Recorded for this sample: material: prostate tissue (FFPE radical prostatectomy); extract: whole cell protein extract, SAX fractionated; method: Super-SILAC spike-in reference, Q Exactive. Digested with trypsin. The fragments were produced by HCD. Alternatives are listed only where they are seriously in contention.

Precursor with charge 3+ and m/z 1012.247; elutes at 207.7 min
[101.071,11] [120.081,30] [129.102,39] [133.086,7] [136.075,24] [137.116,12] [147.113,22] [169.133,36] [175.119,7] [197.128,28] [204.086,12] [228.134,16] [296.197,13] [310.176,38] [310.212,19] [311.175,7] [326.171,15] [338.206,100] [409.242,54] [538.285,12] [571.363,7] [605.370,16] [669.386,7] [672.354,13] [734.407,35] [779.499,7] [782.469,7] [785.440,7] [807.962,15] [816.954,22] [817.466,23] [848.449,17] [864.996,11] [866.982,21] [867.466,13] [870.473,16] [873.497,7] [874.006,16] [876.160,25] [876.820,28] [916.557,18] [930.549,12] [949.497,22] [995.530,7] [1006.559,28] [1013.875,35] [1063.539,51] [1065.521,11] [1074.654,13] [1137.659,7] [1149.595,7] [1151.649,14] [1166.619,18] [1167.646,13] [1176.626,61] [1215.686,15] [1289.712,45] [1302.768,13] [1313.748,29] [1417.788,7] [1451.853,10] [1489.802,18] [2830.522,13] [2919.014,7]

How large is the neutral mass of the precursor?
Result 3033.719 Da; calc: (m/z − 1.00728) × 3.

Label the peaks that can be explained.
101.071 → immonium Q
129.102 → y(1)-H2O
136.075 → immonium Y
147.113 → y(1)
197.128 → a(2)
228.134 → internal-IN
296.197 → internal-PVV
310.176 → y(2)
310.212 → a(3)
326.171 → internal-PVE
338.206 → b(3)
409.242 → b(4)
538.285 → y(4)
605.370 → b(6)
734.407 → y(6)
807.962 → b(15)-H2O^2
816.954 → b(15)^2
848.449 → y(7)
864.996 → b(16)-NH3^2
866.982 → y(15)^2
873.497 → b(16)^2
949.497 → y(8)
1006.559 → parent-NH3^3
1063.539 → y(9)
1074.654 → b(10)
1176.626 → y(10)
1215.686 → y(21)^2
1289.712 → y(11)
1302.768 → b(12)
1313.748 → b(24)^2
1417.788 → b(13)
1489.802 → y(13)

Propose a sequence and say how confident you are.
(pyro)-QLLAPVVKEIIDDKSLIINTNPVEVYK
Confidence: firm, 99%

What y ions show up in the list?
y1, y2, y4, y6, y7, y8, y9, y10, y11, y13, y15 and y21.

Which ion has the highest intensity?
The peak at m/z 338.206 is assigned to b(3), which represents the first 3 residues (QLL), charge 1+.